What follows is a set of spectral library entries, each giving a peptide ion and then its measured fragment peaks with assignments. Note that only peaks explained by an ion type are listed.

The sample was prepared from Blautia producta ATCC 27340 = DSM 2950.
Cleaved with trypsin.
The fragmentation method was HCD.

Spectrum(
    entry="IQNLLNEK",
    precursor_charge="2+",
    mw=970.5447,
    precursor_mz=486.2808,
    ms2=[(101.071,119,"imm(Q)"),(102.055,316,"imm(E)"),(129.102,645,"y1-H2O"),(130.086,226,"y1-NH3"),(147.112,239,"y1"),(214.154,76,"a2"),(225.122,248,"b2-NH3"),(228.133,203,"internal-NL"),(242.149,366,"b2"),(258.144,113,"y2-H2O"),(276.154,101,"y2"),(339.164,135,"b3-NH3"),(341.217,180,"internal-NLL"),(356.193,230,"b3"),(373.170,236,"y3-NH3"),(390.197,481,"y3"),(420.730,186,"y7-H2O++"),(452.253,91,"b4-NH3"),(503.282,405,"y4"),(616.361,192,"y5"),(713.381,173,"y6-NH3"),(730.408,1000,"y6"),(841.441,527,"y7-NH3"),(858.459,284,"y7")]
)
Certainty: 99%

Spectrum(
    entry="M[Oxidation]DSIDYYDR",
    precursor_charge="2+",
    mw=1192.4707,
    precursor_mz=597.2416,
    ms2=[(136.075,401,"imm(Y)"),(175.117,737,"y1"),(199.070,419,"b2-CH4SO"),(263.068,648,"b2"),(286.099,199,"b3-CH4SO"),(332.090,195,"b3-H2O"),(350.100,266,"b3"),(453.205,286,"y3"),(616.265,892,"y4"),(731.296,1000,"y5"),(844.370,469,"y6"),(931.404,548,"y7"),(1046.437,339,"y8")]
)
Certainty: 99%

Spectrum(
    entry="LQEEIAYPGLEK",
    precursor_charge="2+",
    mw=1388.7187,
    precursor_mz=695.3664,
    ms2=[(101.071,16,"imm(Q)"),(102.055,18,"imm(E)"),(129.102,16,"y1-H2O"),(136.076,28,"imm(Y)"),(147.113,22,"y1"),(155.081,17,"internal-PG"),(214.155,31,"a2"),(225.123,178,"b2-NH3"),(230.113,14,"internal-QE-CO"),(240.097,16,"internal-QE-H2O"),(241.082,46,"internal-EE-H2O"),(242.150,388,"b2"),(243.133,18,"internal-EI"),(258.108,61,"internal-QE"),(258.142,25,"y2-H2O"),(259.092,54,"internal-EE"),(268.165,54,"internal-PGL"),(276.154,42,"y2"),(354.165,61,"b3-NH3"),(369.141,21,"internal-QEE-H2O"),(371.192,96,"b3"),(372.173,44,"internal-EEI"),(387.151,53,"internal-QEE"),(389.240,28,"y3"),(397.207,135,"internal-PGLE"),(431.228,14,"internal-YPGL"),(443.215,29,"internal-EEIA"),(446.259,34,"y4"),(472.240,19,"a4"),(482.223,23,"b4-H2O"),(483.208,65,"b4-NH3"),(500.233,80,"b4"),(525.304,70,"y5-H2O"),(543.313,1000,"y5"),(629.818,109,"y11-H2O++"),(688.362,28,"y6-H2O"),(706.376,272,"y6"),(777.413,342,"y7"),(890.497,185,"y8"),(1001.530,25,"y9-H2O"),(1019.539,161,"y9"),(1130.566,52,"y10-H2O"),(1148.583,391,"y10"),(1259.616,59,"y11-NH3")]
)
Certainty: 99%

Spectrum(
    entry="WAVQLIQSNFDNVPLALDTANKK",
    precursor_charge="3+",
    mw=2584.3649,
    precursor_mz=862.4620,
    ms2=[(120.080,49,"imm(F)"),(159.090,111,"imm(W)"),(183.148,85,"internal-PL-CO"),(211.143,56,"internal-PL"),(228.133,75,"internal-VQ"),(230.128,105,"a2"),(242.148,48,"internal-QL"),(258.122,300,"b2"),(282.179,48,"internal-PLA"),(299.169,52,"internal-AVQ"),(341.216,60,"internal-VQL"),(355.232,40,"internal-QLI"),(357.190,90,"b3"),(377.143,37,"internal-NFD"),(389.249,28,"y3"),(412.253,50,"internal-AVQL"),(460.285,27,"y4"),(468.221,28,"b4-NH3"),(485.247,61,"b4"),(510.289,42,"internal-PLALD"),(535.811,239,"y10++"),(561.332,114,"y5"),(570.337,40,"a5"),(581.307,34,"b5-NH3"),(598.330,124,"b5"),(676.358,101,"y6"),(711.415,103,"b6"),(789.444,108,"y7"),(839.472,43,"b7"),(860.479,176,"y8"),(873.950,37,"y16++"),(928.974,24,"y17-H2O++"),(929.466,66,"y17-NH3++"),(937.974,29,"y17++"),(973.562,69,"y9"),(994.520,58,"y18++"),(1051.066,48,"y19++"),(1052.599,49,"y10-H2O"),(1053.594,66,"y10-NH3"),(1070.614,1000,"y10"),(1106.581,46,"y20-NH3++"),(1115.094,31,"y20++"),(1169.682,40,"y11"),(1283.725,48,"y12"),(1398.752,42,"y13"),(1416.686,26,"b12")]
)
Certainty: 99%

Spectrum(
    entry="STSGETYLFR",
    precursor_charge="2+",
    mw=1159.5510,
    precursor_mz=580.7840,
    ms2=[(102.055,49,"imm(E)"),(120.080,32,"imm(F)"),(136.075,26,"imm(Y)"),(145.060,63,"internal-SG"),(161.091,312,"a2"),(171.075,264,"b2-H2O"),(175.118,127,"y1"),(187.072,24,"internal-GE"),(189.086,195,"b2"),(213.085,34,"internal-ET-H2O"),(231.095,34,"internal-ET"),(237.122,22,"internal-TY-CO"),(256.091,65,"internal-SGE-H2O"),(258.107,94,"b3-H2O"),(265.116,27,"internal-TY"),(274.102,65,"internal-SGE"),(305.159,53,"y2-NH3"),(322.184,129,"y2"),(435.268,148,"y3"),(477.733,53,"y8-H2O++"),(598.332,233,"y4"),(681.372,34,"y5-H2O"),(682.347,23,"y5-NH3"),(699.378,565,"y5"),(828.418,208,"y6"),(885.440,494,"y7"),(954.458,94,"y8-H2O"),(972.472,1000,"y8")]
)
Certainty: 99%

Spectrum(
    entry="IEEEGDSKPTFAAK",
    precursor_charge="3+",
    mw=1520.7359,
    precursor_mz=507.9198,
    ms2=[(102.055,261,"imm(E)"),(129.101,1000,"y1-H2O"),(130.085,171,"y1-NH3"),(147.112,315,"y1"),(201.122,252,"y2-NH3"),(215.138,620,"a2"),(218.149,156,"y2"),(243.133,327,"b2"),(289.186,141,"y3"),(417.212,110,"internal-PTFA"),(425.243,137,"y8++"),(511.268,163,"y10++"),(566.783,176,"y11-H2O++"),(575.788,214,"y11++"),(631.303,255,"y12-H2O++"),(634.353,942,"y6"),(640.311,326,"y12++"),(695.824,246,"y13-H2O++"),(762.442,106,"y7"),(849.479,250,"y8"),(1021.536,257,"y10"),(1150.567,97,"y11")]
)
Certainty: 99%